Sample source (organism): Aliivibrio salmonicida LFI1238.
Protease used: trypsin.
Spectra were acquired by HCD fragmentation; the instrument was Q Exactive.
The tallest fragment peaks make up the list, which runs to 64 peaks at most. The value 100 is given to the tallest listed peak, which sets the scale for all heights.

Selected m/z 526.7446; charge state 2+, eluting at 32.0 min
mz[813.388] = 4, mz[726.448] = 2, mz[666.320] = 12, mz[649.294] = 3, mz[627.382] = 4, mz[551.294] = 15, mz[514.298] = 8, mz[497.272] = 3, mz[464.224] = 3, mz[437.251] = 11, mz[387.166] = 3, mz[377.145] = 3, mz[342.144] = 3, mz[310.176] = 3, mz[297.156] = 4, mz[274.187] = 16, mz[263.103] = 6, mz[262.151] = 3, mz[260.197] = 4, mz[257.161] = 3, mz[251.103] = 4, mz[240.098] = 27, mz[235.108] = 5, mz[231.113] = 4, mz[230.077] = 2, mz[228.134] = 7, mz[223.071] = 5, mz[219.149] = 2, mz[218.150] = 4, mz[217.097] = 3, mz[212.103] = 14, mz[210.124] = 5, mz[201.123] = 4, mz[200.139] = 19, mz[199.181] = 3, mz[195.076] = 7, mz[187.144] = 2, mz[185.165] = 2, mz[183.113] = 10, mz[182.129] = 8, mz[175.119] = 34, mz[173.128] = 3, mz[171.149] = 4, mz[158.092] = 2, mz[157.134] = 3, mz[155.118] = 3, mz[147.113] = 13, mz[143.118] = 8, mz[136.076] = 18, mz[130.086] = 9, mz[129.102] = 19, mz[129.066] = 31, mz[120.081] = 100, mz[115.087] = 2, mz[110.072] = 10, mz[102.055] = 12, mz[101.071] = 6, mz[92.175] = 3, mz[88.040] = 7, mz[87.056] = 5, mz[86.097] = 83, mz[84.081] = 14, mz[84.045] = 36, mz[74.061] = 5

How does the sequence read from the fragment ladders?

The uncharged mass of the precursor at m/z 526.7446 (2+) is 1051.475 Da.

y ladder from the C-terminus, baseline water + proton = 19.018:
y1 175.119: +156.101 = R
y2 274.187: +99.068 = V
y3 437.251: +163.064 = Y
y4 551.294: +114.043 = N
y5 666.320: +115.026 = D
y6 813.388: +147.068 = F
Gap between the last y ion and the whole peptide (MH+): 239.09 = a gap of unknown composition

For the b series, read from the N-terminus and start from a proton (1.007):
b 240.098: +239.091 = a gap of unknown composition
b 387.166: +147.068 = F

What the steps support is {239.091}FDNYVR; they leave the rest open.

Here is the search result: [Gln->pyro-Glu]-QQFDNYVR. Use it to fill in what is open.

The gap of 239.091 is [Gln->pyro-Glu]-QQ, calculated 239.091.
The whole peptide comes to 1051.472 Da, against 1051.475 measured.

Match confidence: high, 99%
Annotation: 175.12 [y1]; 274.19 [y2]; 437.25 [y3]; 551.29 [y4]; 666.32 [y5]; 813.39 [y6]; 240.10 [b2]; 387.17 [b3]; 158.09 [y1-NH3]; 257.16 [y2-NH3]; 649.29 [y5-NH3]; 223.07 [b2-NH3]; 84.05 [a1]; 212.10 [a2]; 230.08 [internal DN]; 235.11 [internal FD-CO]; 263.10 [internal FD]; 377.15 [internal FDN]; 87.06 [imm(N)]; 88.04 [imm(D)]; 101.07 [imm(Q)]; 120.08 [imm(F)]; 136.08 [imm(Y)]